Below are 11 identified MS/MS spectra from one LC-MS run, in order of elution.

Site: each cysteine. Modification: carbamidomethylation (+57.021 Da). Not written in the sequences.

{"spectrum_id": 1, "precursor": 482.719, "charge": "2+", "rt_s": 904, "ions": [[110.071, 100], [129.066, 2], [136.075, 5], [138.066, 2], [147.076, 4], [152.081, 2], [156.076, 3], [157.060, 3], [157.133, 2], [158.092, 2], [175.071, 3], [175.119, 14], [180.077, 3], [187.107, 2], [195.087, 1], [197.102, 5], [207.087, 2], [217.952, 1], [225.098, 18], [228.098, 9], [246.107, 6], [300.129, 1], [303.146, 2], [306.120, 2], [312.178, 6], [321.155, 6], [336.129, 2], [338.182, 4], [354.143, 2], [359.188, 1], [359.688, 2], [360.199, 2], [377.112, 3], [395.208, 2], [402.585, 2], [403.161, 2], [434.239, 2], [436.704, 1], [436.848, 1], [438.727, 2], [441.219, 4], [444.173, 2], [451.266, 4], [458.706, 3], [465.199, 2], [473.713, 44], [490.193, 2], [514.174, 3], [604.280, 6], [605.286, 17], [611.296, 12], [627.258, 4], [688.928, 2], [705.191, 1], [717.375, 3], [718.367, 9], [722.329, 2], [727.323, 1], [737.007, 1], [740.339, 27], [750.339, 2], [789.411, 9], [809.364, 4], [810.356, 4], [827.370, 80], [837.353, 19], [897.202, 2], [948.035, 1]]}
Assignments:
m/z 110.071: immonium H
m/z 827.370: y6
m/z 473.713: parent-H2O 2+
m/z 740.339: y5
m/z 225.098: b2
m/z 175.119: y1
m/z 611.296: y4
m/z 321.155: y2-NH3
m/z 136.075: immonium Y
m/z 197.102: a2
m/z 809.364: y6-H2O
m/z 338.182: y2
m/z 451.266: y3
m/z 627.258: b5
m/z 514.174: b4
m/z 377.112: int(SEC)
m/z 158.092: y1-NH3
m/z 336.129: b3-H2O
m/z 354.143: b3
m/z 207.087: b2-H2O
m/z 434.239: y3-NH3
m/z 490.193: int(SECI)
m/z 722.329: y5-H2O
m/z 403.161: int(ECI)
Likeliest peptide: HSECIYR (confidence 99%)
Chemical formula: C40H61N13O13S
Theoretical neutral mass: 963.4233 Da

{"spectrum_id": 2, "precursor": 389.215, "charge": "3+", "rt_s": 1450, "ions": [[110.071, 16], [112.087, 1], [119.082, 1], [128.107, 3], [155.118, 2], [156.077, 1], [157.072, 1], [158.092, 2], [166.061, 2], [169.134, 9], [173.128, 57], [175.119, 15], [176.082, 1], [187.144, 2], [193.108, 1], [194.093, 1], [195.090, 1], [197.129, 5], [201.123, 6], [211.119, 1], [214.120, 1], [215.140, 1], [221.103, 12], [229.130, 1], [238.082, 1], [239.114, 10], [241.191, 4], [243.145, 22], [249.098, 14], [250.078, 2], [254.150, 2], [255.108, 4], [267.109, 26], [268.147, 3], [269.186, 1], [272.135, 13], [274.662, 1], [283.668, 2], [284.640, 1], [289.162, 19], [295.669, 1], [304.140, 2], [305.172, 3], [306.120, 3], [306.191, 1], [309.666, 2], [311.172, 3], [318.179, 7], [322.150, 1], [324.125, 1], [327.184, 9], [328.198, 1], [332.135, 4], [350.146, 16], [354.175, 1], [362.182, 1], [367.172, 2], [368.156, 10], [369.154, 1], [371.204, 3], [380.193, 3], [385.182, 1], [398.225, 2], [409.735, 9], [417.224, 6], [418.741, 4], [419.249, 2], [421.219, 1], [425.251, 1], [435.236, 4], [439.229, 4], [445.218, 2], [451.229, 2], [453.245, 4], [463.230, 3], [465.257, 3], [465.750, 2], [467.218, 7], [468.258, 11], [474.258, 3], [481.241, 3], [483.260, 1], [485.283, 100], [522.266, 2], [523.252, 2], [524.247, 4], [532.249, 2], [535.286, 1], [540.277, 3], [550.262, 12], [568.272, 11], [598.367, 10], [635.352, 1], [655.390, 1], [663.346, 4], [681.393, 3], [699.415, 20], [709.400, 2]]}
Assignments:
m/z 485.283: y4
m/z 173.128: a2
m/z 267.109: int(EH)
m/z 243.145: y4 2+
m/z 699.415: y6
m/z 289.162: y2
m/z 350.146: int(EHT-H2O)
m/z 110.071: immonium H
m/z 175.119: y1
m/z 249.098: int(EH-H2O)
m/z 272.135: y2-NH3
m/z 221.103: int(HT-H2O)
m/z 550.262: b5-H2O
m/z 468.258: y4-NH3
m/z 568.272: b5
m/z 239.114: int(HT)
m/z 598.367: y5
m/z 368.156: int(EHT)
m/z 169.134: int(PV-CO)
m/z 409.735: y7-H2O 2+
m/z 201.123: b2
m/z 197.129: int(PV)
m/z 663.346: b6-H2O
m/z 418.741: y7 2+
m/z 540.277: a5
m/z 311.172: int(PVN)
m/z 371.204: y3-NH3
m/z 481.241: int(LEHT)
m/z 474.258: y8-H2O 2+
m/z 380.193: int(LEH)
m/z 158.092: y1-NH3
m/z 187.144: int(TL-CO)
m/z 362.182: int(LEH-H2O)
m/z 211.119: int(HT-CO)
m/z 112.087: immonium R-NH3
m/z 284.640: b5 2+
m/z 215.140: int(TL)
m/z 483.260: y8 2+
m/z 214.120: int(VN)
Likeliest peptide: SLEHTLPVNR (confidence 99%)
Chemical formula: C50H84N16O16
Theoretical neutral mass: 1164.6251 Da

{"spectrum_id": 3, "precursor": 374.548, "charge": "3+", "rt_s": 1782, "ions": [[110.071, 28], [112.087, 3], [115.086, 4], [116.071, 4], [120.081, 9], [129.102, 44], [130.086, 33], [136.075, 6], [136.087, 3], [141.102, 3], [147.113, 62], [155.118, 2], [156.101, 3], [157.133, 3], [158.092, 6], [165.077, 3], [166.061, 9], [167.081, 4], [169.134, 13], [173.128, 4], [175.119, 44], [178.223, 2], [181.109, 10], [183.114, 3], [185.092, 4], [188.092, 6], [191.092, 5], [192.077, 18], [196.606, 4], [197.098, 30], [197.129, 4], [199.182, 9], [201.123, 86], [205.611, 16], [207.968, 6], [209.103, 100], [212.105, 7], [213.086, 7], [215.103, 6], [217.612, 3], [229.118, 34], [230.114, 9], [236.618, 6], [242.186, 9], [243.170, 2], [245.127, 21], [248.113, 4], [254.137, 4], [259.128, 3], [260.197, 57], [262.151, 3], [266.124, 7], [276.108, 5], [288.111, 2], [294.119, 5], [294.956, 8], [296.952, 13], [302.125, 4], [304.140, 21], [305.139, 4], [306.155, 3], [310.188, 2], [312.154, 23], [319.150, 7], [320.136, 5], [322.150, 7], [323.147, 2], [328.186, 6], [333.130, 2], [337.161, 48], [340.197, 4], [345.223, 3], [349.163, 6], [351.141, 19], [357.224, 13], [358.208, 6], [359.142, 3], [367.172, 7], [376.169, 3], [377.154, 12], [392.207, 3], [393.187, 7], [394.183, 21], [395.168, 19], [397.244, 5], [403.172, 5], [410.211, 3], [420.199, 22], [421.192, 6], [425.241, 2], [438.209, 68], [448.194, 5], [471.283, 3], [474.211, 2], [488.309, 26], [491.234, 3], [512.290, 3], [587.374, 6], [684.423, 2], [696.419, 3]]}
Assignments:
m/z 209.103: b2
m/z 438.209: b4
m/z 147.113: y1
m/z 260.197: y2
m/z 337.161: b3
m/z 129.102: y1-H2O
m/z 130.086: y1-NH3
m/z 110.071: immonium H
m/z 488.309: y4
m/z 312.154: int(PVD)
m/z 420.199: b4-H2O
m/z 181.109: a2
m/z 242.186: y2-H2O
m/z 319.150: b3-H2O
m/z 367.172: int(HQT)
m/z 328.186: int(VDI)
m/z 349.163: int(HQT-H2O)
m/z 587.374: y5
m/z 320.136: b3-NH3
m/z 191.092: b2-H2O
m/z 259.128: b5-H2O 2+
m/z 471.283: y4-NH3
m/z 410.211: a4
m/z 684.423: y6
m/z 243.170: y2-NH3
m/z 425.241: int(PVDI)
Likeliest peptide: AHQTPVDILK (confidence 99%)
Chemical formula: C50H84N14O15
Theoretical neutral mass: 1120.6241 Da

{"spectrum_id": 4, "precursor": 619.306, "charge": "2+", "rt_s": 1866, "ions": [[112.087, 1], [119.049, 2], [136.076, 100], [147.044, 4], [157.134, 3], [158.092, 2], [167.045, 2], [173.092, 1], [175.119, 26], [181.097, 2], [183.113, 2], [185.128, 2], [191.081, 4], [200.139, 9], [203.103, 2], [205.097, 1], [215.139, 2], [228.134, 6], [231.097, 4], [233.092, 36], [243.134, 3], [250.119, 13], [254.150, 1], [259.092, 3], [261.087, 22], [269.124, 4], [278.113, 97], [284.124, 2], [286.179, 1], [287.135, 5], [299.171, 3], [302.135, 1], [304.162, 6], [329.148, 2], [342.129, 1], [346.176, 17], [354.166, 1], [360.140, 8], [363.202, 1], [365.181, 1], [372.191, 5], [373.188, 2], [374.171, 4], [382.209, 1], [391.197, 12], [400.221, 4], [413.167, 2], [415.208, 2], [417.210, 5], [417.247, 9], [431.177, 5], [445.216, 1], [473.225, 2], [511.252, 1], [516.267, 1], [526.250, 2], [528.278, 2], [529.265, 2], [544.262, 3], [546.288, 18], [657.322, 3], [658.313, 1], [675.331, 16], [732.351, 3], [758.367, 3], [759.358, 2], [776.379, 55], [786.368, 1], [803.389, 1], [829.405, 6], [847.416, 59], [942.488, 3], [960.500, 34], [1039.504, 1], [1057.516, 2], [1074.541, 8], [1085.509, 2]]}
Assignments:
m/z 136.076: immonium Y
m/z 278.113: b2
m/z 847.416: y7
m/z 776.379: y6
m/z 960.500: y8
m/z 175.119: y1
m/z 261.087: b2-NH3
m/z 546.288: y4
m/z 675.331: y5
m/z 250.119: a2
m/z 391.197: b3
m/z 417.247: y3
m/z 200.139: int(NL-CO)
m/z 1074.541: y9
m/z 360.140: int(TEE)
m/z 829.405: y7-H2O
m/z 304.162: y2
m/z 228.134: int(NL)
m/z 287.135: y2-NH3
m/z 431.177: int(ATEE)
m/z 231.097: int(TE)
m/z 374.171: b3-NH3
m/z 400.221: y3-NH3
m/z 259.092: int(EE)
m/z 243.134: int(EI)
m/z 942.488: y8-H2O
m/z 657.322: y5-H2O
m/z 157.134: int(LA-CO)
m/z 299.171: int(NLA)
m/z 758.367: y6-H2O
m/z 158.092: y1-NH3
m/z 528.278: y4-H2O
m/z 1057.516: y9-NH3
m/z 185.128: int(LA)
m/z 415.208: y7-H2O 2+
m/z 373.188: b3-H2O
m/z 529.265: y4-NH3
m/z 473.225: int(TEEI)
m/z 759.358: y6-NH3
m/z 284.124: int(ATE-H2O)
m/z 215.139: int(EI-CO)
m/z 203.103: int(TE-CO)
m/z 173.092: int(AT)
m/z 112.087: immonium R-NH3
m/z 302.135: int(ATE)
m/z 363.202: a3
m/z 342.129: int(TEE-H2O)
Likeliest peptide: YNLATEEIER (confidence 99%)
Chemical formula: C53H84N14O20
Theoretical neutral mass: 1236.5986 Da

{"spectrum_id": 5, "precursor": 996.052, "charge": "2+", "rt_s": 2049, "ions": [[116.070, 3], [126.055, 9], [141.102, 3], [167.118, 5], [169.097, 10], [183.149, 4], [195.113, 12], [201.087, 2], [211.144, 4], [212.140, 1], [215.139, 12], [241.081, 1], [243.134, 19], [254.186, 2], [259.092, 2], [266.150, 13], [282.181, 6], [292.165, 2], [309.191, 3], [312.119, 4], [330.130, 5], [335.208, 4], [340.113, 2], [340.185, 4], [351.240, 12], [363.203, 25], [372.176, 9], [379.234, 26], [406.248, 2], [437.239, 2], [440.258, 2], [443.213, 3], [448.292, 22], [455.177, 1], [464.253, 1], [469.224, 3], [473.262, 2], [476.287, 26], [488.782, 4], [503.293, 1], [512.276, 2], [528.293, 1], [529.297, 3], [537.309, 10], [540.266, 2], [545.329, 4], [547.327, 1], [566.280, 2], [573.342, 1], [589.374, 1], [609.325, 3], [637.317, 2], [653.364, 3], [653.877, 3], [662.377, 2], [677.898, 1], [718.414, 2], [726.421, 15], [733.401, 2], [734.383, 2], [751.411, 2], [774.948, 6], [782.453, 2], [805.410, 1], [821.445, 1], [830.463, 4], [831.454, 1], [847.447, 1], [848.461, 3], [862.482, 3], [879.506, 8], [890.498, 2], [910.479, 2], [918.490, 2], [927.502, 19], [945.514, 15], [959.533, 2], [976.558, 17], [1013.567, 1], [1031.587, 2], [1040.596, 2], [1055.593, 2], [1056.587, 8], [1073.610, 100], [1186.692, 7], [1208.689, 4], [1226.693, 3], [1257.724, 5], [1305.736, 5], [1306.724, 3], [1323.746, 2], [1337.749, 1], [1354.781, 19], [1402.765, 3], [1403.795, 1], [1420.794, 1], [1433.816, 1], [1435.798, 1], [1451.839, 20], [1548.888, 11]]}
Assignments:
m/z 1073.610: y10
m/z 379.234: int(PPAL)
m/z 476.287: int(PPPAL)
m/z 363.203: int(APPP)
m/z 1451.839: y14
m/z 243.134: b2
m/z 1354.781: y13
m/z 976.558: y9
m/z 726.421: y14 2+
m/z 266.150: int(APP)
m/z 195.113: int(PP)
m/z 215.139: a2
m/z 1548.888: y15
m/z 169.097: int(AP)
m/z 537.309: y10 2+
m/z 372.176: b3
m/z 879.506: y8
m/z 1056.587: y10-NH3
m/z 1186.692: y11
m/z 774.948: y15 2+
m/z 282.181: int(PAL)
m/z 330.130: int(EEA)
m/z 167.118: int(PP-CO)
m/z 1257.724: y12
m/z 211.144: int(LP)
m/z 183.149: int(LP-CO)
m/z 312.119: int(EEA-H2O)
m/z 488.782: y9 2+
m/z 141.102: int(AP-CO)
m/z 862.482: y8-NH3
m/z 443.213: b4
m/z 529.297: y5
m/z 609.325: a6
m/z 959.533: y9-NH3
m/z 540.266: b5
m/z 259.092: int(EE)
m/z 1055.593: y10-H2O
m/z 918.490: b9
m/z 201.087: int(EA)
m/z 782.453: y7
m/z 637.317: b6
m/z 890.498: a9
m/z 292.165: int(PPP)
m/z 512.276: y5-NH3
m/z 573.342: int(PPPALP)
m/z 1433.816: y14-H2O
m/z 241.081: int(EE-H2O)
m/z 677.898: y13 2+
m/z 805.410: b8
m/z 821.445: b16-NH3 2+
m/z 1337.749: y13-NH3
Likeliest peptide: LEEAPPPALPPPPRPVADK (confidence 99%)
Chemical formula: C92H147N23O26
Theoretical neutral mass: 1990.0888 Da

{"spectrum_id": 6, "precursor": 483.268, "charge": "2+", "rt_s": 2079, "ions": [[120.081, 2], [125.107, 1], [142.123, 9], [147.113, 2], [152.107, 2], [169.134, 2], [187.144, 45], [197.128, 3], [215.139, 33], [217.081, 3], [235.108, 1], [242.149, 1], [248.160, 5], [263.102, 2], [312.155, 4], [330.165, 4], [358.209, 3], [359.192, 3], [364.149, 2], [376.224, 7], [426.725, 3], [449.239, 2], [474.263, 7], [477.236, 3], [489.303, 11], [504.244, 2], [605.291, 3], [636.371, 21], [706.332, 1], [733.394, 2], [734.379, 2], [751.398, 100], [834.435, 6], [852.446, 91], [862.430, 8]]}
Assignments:
m/z 751.398: y6
m/z 852.446: y7
m/z 187.144: a2
m/z 215.139: b2
m/z 636.371: y5
m/z 489.303: y4
m/z 474.263: parent-H2O 2+
m/z 834.435: y7-H2O
m/z 248.160: y2
m/z 330.165: b3
m/z 312.155: b3-H2O
m/z 359.192: y3-NH3
m/z 358.209: y3-H2O
m/z 426.725: y7 2+
m/z 197.128: b2-H2O
m/z 217.081: int(TD)
m/z 477.236: b4
m/z 364.149: int(TDF)
m/z 147.113: y1
m/z 449.239: a4
m/z 733.394: y6-H2O
m/z 263.102: int(DF)
m/z 504.244: int(DFLQ)
m/z 120.081: immonium F
m/z 242.149: int(LQ)
m/z 235.108: int(DF-CO)
Likeliest peptide: ITDFLQTK (confidence 99%)
Chemical formula: C44H72N10O14
Theoretical neutral mass: 964.5229 Da

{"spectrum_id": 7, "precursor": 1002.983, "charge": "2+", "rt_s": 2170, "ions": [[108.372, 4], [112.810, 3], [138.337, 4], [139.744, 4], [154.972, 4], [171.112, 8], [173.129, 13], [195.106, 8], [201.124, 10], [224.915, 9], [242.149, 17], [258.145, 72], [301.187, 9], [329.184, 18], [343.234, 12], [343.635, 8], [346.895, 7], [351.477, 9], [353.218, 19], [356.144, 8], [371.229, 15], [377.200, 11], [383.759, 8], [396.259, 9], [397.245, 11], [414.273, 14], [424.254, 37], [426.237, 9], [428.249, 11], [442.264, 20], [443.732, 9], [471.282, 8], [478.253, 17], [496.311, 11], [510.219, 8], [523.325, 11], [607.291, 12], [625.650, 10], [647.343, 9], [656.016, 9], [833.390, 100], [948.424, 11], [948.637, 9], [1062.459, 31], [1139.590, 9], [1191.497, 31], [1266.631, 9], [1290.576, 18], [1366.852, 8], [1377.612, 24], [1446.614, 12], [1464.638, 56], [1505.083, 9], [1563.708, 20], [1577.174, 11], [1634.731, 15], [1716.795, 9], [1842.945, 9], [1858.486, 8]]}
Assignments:
m/z 833.390: y7
m/z 258.145: b3
m/z 1464.638: y13
m/z 424.254: b5-H2O
m/z 1191.497: y10
m/z 1062.459: y9
m/z 1377.612: y12
m/z 442.264: b5
m/z 1563.708: y14
m/z 353.218: b4-H2O
m/z 1290.576: y11
m/z 242.149: int(GLA)
m/z 478.253: y4
m/z 1634.731: y15
m/z 371.229: b4
m/z 414.273: a5
m/z 173.129: a2
m/z 1446.614: y13-H2O
m/z 607.291: y5
m/z 343.234: a4
m/z 523.325: b6-H2O
m/z 377.200: y3
m/z 948.424: y8
m/z 201.124: b2
m/z 356.144: int(PEE)
m/z 171.112: int(LG)
Likeliest peptide: SLGLAVSSVENDPEETTEK (confidence 99%)
Chemical formula: C83H137N21O36
Theoretical neutral mass: 2003.9535 Da

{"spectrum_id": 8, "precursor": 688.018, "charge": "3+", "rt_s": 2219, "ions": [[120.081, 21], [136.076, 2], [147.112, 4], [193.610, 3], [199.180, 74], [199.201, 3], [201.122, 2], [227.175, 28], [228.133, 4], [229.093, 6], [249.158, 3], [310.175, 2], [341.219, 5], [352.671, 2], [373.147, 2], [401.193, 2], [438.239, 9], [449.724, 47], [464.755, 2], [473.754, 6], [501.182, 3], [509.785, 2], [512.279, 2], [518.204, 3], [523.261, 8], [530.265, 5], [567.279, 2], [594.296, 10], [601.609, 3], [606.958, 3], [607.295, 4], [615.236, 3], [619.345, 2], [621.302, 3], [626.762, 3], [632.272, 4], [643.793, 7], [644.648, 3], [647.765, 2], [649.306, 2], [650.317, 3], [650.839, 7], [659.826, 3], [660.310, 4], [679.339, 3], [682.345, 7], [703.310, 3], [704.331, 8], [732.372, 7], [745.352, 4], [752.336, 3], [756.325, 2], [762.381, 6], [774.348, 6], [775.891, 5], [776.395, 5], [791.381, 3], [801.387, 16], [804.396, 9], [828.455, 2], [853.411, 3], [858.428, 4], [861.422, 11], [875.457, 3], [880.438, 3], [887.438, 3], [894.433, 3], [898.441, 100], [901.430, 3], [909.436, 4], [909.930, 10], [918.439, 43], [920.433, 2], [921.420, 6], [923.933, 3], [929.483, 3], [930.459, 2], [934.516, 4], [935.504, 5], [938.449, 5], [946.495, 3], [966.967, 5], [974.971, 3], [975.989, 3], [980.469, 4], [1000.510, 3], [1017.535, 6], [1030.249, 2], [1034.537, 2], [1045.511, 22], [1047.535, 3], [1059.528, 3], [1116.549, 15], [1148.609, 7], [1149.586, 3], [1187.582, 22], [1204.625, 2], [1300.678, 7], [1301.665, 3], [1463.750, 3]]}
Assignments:
m/z 898.441: y8
m/z 199.180: a2
m/z 449.724: y8 2+
m/z 918.439: y17 2+
m/z 227.175: b2
m/z 1187.582: y11
m/z 1045.511: y9
m/z 120.081: immonium F
m/z 801.387: y7
m/z 1116.549: y10
m/z 861.422: y16 2+
m/z 909.930: y17-NH3 2+
m/z 594.296: y11 2+
m/z 438.239: y4
m/z 804.396: y15 2+
m/z 704.331: y6
m/z 523.261: y9 2+
m/z 1300.678: y12
m/z 682.345: parent-NH3 3+
m/z 732.372: y13 2+
m/z 650.839: y12 2+
m/z 229.093: int(NN)
m/z 1017.535: b10
m/z 762.381: b7
m/z 776.395: y14 2+ 13C
m/z 341.219: b3
m/z 775.891: y14 2+
m/z 909.436: y17-H2O 2+
m/z 745.352: b7-NH3
m/z 858.428: b8-NH3
m/z 228.133: int(IN)
m/z 147.112: y1
m/z 1000.510: b10-NH3
m/z 974.971: y18 2+
m/z 880.438: y8-H2O
m/z 1463.750: y13
m/z 946.495: b9
m/z 875.457: b8
m/z 929.483: b9-NH3
m/z 512.279: b5
m/z 310.175: y2
m/z 401.193: y7 2+
m/z 352.671: y6 2+
m/z 373.147: int(NNGS)
m/z 567.279: y5
m/z 136.076: immonium Y
Likeliest peptide: LINNGSYIAAFPPHEGAYK (confidence 99%)
Chemical formula: C96H140N24O27
Theoretical neutral mass: 2061.0320 Da

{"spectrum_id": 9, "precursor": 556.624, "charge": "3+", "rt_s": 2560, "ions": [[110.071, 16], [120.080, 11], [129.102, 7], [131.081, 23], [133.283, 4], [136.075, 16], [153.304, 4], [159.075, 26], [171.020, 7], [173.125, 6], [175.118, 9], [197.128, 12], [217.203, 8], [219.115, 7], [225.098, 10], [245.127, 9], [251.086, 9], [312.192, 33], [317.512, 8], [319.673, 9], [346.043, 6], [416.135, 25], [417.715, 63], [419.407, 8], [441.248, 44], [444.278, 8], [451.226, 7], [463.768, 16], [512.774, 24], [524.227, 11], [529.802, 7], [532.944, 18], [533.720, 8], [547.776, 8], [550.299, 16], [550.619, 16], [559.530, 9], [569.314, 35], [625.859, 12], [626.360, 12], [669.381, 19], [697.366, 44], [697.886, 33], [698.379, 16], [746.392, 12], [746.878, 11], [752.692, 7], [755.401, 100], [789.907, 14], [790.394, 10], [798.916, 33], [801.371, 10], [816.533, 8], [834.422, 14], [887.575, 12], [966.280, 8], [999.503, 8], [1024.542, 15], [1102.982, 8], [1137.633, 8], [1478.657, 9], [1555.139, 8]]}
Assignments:
m/z 755.401: y15 2+
m/z 569.314: y11 2+
m/z 798.916: y16 2+
m/z 312.192: int(TPL)
m/z 697.886: y14 2+
m/z 159.075: b2
m/z 512.774: y10 2+
m/z 131.081: a2
m/z 669.381: y13 2+
m/z 532.944: y16 3+
m/z 110.071: immonium H
m/z 550.619: parent-H2O 3+
m/z 1024.542: y10
m/z 789.907: y16-H2O 2+
m/z 626.360: y12 2+ 13C
m/z 746.392: y15-H2O 2+
m/z 625.859: y12 2+
m/z 746.878: y15-NH3 2+
m/z 790.394: y16-NH3 2+
m/z 1137.633: y11
m/z 444.278: y4
m/z 129.102: y1-H2O
Likeliest peptide: ASDGSLLGDLGHTPLSK (confidence 99%)
Chemical formula: C71H118N20O26
Theoretical neutral mass: 1666.8526 Da

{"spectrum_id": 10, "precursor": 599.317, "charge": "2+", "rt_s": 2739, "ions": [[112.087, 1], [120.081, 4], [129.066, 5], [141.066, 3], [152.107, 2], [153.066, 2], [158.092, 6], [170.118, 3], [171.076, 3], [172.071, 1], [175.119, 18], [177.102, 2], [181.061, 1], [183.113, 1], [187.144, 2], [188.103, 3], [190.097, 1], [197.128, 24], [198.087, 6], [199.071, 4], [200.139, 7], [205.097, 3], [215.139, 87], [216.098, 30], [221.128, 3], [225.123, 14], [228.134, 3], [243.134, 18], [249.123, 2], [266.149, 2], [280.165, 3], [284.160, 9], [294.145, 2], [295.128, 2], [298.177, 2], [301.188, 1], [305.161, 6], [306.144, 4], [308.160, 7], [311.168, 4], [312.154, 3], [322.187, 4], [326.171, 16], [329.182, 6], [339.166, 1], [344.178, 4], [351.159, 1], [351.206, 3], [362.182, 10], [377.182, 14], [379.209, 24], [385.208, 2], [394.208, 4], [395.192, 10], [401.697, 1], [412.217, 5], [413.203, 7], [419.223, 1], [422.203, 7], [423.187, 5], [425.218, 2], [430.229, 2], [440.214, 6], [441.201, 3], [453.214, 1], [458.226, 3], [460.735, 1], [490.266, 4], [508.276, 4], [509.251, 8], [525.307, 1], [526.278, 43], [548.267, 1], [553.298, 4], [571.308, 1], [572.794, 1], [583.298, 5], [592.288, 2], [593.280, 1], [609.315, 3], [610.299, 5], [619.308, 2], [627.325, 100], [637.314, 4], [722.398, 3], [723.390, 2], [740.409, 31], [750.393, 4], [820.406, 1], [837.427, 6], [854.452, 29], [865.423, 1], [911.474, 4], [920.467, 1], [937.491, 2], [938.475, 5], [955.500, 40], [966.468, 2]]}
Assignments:
m/z 627.325: y5
m/z 215.139: a2
m/z 526.278: y4
m/z 955.500: y8
m/z 740.409: y6
m/z 216.098: int(TN)
m/z 854.452: y7
m/z 379.209: y3
m/z 243.134: b2
m/z 175.119: y1
m/z 326.171: b3-H2O
m/z 225.123: b2-H2O
m/z 362.182: y3-NH3
m/z 509.251: y4-NH3
m/z 200.139: int(NI-CO)
m/z 440.214: b4-H2O
m/z 329.182: int(LTN)
m/z 198.087: int(TN-H2O)
m/z 837.427: y7-NH3
m/z 158.092: y1-NH3
m/z 305.161: y2-NH3
m/z 610.299: y5-NH3
m/z 938.475: y8-NH3
m/z 120.081: immonium F
m/z 344.178: b3
m/z 322.187: y2
m/z 306.144: int(TFG)
m/z 553.298: b5-H2O
m/z 205.097: int(FG)
m/z 228.134: int(NI)
m/z 221.128: int(TF-CO)
m/z 609.315: y5-H2O
m/z 722.398: y6-H2O
m/z 188.103: int(TN-CO)
m/z 441.201: b4-NH3
m/z 458.226: b4
m/z 249.123: int(TF)
m/z 177.102: int(FG-CO)
m/z 430.229: a4
m/z 937.491: y8-H2O
m/z 453.214: int(TFGF)
m/z 571.308: b5
m/z 112.087: immonium R-NH3
Likeliest peptide: ELTNITFGFR (confidence 99%)
Chemical formula: C55H84N14O16
Theoretical neutral mass: 1196.6190 Da

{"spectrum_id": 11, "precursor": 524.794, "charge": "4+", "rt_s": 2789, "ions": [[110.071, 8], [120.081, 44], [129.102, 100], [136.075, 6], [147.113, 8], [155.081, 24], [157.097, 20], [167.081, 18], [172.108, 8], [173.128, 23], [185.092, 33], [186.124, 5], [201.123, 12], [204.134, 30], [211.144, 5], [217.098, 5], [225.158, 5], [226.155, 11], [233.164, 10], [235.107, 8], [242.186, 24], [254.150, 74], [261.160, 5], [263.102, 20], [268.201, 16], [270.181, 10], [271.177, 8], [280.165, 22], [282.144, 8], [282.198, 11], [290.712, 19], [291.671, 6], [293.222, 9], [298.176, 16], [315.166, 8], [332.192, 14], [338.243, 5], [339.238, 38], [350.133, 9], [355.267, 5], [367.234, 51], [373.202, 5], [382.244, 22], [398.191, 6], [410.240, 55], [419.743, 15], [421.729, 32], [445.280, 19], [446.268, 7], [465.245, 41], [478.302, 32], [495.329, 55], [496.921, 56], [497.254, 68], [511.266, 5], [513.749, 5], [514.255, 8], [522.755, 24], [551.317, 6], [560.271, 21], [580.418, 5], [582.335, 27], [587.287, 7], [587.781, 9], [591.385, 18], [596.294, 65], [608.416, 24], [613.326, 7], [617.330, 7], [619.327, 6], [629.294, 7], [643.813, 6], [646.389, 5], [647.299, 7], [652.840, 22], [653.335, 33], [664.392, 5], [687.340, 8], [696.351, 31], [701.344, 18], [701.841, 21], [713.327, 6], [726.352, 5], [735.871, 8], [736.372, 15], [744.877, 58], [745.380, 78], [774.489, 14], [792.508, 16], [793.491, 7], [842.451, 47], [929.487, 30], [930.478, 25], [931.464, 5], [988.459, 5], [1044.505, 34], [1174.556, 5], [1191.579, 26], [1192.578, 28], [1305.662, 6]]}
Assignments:
m/z 129.102: y1-H2O
m/z 745.380: y13 2+ 13C
m/z 254.150: int(PGV)
m/z 497.254: y13 3+ 13C
m/z 596.294: y10 2+
m/z 744.877: y13 2+
m/z 496.921: y13 3+
m/z 495.329: b5
m/z 367.234: int(PGVI)
m/z 842.451: y7
m/z 120.081: immonium F
m/z 465.245: y8 2+
m/z 339.238: b3
m/z 1044.505: y9
m/z 185.092: int(PS)
m/z 653.335: y11 2+ 13C
m/z 478.302: b5-NH3
m/z 421.729: y7 2+
m/z 696.351: y12 2+
m/z 204.134: y2
m/z 929.487: y8
m/z 1192.578: y10 13C
m/z 582.335: y5
m/z 1191.579: y10
m/z 242.186: b2
m/z 608.416: b6
m/z 155.081: int(PG)
m/z 522.755: y9 2+
m/z 173.128: int(SI-CO)
m/z 280.165: int(IPS-H2O)
m/z 652.840: y11 2+
m/z 382.244: int(KPGV)
m/z 560.271: int(PSIFD)
m/z 157.097: int(GV)
m/z 263.102: int(FD)
m/z 445.280: y4
m/z 591.385: b6-NH3
m/z 167.081: int(PS-H2O)
m/z 298.176: int(IPS)
m/z 774.489: b8-H2O
m/z 332.192: y3
m/z 201.123: int(SI)
m/z 226.155: int(KP)
m/z 233.164: int(IF-CO)
m/z 270.181: int(GVI)
m/z 587.781: y10-NH3 2+
m/z 350.133: int(FDS)
m/z 315.166: y3-NH3
m/z 735.871: y13-H2O 2+
m/z 110.071: immonium H
m/z 235.107: int(FD-CO)
m/z 687.340: y12-H2O 2+
m/z 147.113: y1
m/z 587.287: y10-H2O 2+
m/z 647.299: int(PSIFDS)
m/z 136.075: immonium Y
m/z 551.317: int(PGVIPS)
m/z 291.671: y5 2+
m/z 580.418: a6
m/z 1174.556: y10-NH3
m/z 211.144: int(IP)
m/z 513.749: y9-H2O 2+
m/z 225.158: b2-NH3
m/z 186.124: y2-H2O
m/z 261.160: int(IF)
m/z 373.202: y6 2+
m/z 511.266: int(PYHL)
Likeliest peptide: LKPGVIPSIFDSPYHLQGK (confidence 99%)
Chemical formula: C99H154N24O26
Theoretical neutral mass: 2095.1466 Da

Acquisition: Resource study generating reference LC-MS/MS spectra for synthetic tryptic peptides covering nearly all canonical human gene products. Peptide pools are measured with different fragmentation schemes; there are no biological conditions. The sample: run type: standard. Fragmented by HCD. The peptides are synthetic standards.